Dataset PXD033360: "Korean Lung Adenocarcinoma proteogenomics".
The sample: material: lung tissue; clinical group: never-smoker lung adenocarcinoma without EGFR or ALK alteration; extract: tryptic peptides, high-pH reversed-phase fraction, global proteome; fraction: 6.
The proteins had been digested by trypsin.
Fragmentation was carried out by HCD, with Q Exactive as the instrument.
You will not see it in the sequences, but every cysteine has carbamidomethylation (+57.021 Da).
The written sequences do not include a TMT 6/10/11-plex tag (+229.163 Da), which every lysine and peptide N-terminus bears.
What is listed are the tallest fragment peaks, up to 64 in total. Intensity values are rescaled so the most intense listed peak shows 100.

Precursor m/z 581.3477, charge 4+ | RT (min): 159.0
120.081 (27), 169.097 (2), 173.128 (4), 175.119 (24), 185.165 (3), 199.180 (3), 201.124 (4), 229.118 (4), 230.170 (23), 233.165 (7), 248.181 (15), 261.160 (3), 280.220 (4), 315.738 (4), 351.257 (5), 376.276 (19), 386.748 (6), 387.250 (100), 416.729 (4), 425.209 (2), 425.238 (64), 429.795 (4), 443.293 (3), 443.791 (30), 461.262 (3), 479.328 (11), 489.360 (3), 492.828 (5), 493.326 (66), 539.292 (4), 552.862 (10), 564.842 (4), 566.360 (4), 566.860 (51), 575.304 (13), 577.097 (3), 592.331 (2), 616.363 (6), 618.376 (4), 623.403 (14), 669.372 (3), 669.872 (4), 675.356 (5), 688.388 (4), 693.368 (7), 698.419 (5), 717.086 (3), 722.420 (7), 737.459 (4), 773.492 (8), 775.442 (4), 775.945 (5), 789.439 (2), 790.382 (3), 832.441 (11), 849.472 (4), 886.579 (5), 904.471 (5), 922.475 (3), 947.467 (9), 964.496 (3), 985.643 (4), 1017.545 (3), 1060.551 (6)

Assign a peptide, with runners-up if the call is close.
{"KADIVFLLDGSINFRR": "99%"}

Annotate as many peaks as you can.
imm. F (120.081), SI-28 internal (173.128), y1 (175.119), SI internal (201.124), DI internal (229.118), whole tag (230.170), FL-28 internal (233.165), FL internal (261.160), b3^2 (387.250), y7-17^2 (416.729), y7^2 (425.238), b4^2 (443.791), y3-17 (461.262), b5^2 (493.326), y9^2 (539.292), b6^2 (566.860), y4-17 (575.304), precursor-17^4 (577.097), y4 (592.331), b7^2 (623.403), y11^2 (669.372), y11^2 M+1 (669.872), y5-17 (688.388), b9^2 (737.459), b3 (773.492), y13^2 (775.442), y13^2 M+1 (775.945), y7-17 (832.441), y7 (849.472), b4 (886.579), y8-17 (947.467), y8 (964.496), b5 (985.643), y9-17 (1060.551)